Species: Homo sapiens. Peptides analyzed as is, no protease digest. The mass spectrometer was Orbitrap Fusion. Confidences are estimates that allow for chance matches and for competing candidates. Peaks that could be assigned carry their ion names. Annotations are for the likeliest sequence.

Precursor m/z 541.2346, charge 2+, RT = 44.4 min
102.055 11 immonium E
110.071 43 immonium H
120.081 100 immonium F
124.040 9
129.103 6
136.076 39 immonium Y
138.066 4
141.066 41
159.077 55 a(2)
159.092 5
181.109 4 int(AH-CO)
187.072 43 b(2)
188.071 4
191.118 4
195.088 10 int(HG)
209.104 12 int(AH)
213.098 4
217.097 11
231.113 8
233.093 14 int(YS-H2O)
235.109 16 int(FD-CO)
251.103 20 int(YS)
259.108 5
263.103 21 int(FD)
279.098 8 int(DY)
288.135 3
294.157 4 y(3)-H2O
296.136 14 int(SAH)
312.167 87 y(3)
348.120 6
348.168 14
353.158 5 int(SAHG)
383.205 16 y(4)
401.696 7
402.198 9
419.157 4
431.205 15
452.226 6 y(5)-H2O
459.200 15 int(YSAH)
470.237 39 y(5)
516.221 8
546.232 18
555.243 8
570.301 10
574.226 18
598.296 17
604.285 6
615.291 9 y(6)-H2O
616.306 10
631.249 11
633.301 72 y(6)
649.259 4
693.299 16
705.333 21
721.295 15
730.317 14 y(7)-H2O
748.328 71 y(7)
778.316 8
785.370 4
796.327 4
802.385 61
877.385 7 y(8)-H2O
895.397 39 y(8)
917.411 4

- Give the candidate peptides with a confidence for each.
  GEFDYSAHGV, probability 99%